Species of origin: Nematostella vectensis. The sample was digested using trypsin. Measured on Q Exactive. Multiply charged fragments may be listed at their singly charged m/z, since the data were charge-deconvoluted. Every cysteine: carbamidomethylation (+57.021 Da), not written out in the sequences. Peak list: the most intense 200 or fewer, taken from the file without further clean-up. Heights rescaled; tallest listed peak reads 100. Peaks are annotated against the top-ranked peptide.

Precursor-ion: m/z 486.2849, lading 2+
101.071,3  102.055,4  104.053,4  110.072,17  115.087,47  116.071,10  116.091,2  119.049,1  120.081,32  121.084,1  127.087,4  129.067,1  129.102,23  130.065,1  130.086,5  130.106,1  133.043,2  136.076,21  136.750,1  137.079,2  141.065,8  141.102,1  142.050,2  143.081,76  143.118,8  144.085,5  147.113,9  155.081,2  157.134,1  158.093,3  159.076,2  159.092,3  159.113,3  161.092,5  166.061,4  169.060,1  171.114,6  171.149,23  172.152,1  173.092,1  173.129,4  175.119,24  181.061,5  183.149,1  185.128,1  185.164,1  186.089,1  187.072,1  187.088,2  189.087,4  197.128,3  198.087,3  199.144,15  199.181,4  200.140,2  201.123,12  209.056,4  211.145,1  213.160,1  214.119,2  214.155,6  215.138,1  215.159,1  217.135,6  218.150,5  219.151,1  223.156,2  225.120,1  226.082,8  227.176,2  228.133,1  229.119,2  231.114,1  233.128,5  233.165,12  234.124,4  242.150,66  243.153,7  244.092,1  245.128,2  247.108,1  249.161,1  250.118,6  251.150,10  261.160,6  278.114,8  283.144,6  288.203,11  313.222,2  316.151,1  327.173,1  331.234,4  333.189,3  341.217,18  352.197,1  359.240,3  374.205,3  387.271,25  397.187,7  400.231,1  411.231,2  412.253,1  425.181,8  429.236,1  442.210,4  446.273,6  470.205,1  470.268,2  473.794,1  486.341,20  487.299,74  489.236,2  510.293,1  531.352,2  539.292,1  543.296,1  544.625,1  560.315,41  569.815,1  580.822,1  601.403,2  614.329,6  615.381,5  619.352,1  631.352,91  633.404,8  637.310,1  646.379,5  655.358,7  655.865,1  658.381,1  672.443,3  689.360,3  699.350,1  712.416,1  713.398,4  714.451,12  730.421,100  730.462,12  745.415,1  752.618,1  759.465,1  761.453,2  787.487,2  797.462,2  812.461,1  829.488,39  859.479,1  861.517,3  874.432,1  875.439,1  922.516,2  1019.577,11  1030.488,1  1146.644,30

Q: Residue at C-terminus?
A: R = arginine.

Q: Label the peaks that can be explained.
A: 115.087 [a1], 116.091 [a1 M+1], 141.065 [internal-SA-H2O], 143.081 [b1], 143.118 [internal-VA-CO], 144.085 [b1 M+1], 157.134 [internal-AL-CO], 158.093 [y1-NH3], 159.076 [internal-SA], 171.114 [internal-VA], 171.149 [internal-VV-CO], 172.152 [internal-VV-CO M+1], 175.119 [y1], 185.128 [internal-AL], 186.089 [internal-AN], 199.144 [internal-VV], 214.155 [a2], 215.159 [a2 M+1], 242.150 [b2], 243.153 [b2 M+1], 288.203 [y2], 313.222 [a3], 341.217 [b3], 359.240 [y3], 412.253 [b4], 446.273 [y4], 560.315 [y5], 614.329 [y6-NH3], 631.352 [y6], 712.416 [y7-H2O], 713.398 [y7-NH3], 730.421 [y7], 812.461 [y8-NH3], 829.488 [y8]

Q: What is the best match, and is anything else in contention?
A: [+43.0058]-VVVANSALR
Certainty: 85%
Other contenders: none found

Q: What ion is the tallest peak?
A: The ion at m/z 730.421 is y7, corresponding to the last 7 residues (VANSALR), charge 1+.

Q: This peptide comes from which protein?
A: Major vault protein (NEMVEDRAFT_v1g190506, A7SJL4), residues 118 to 126.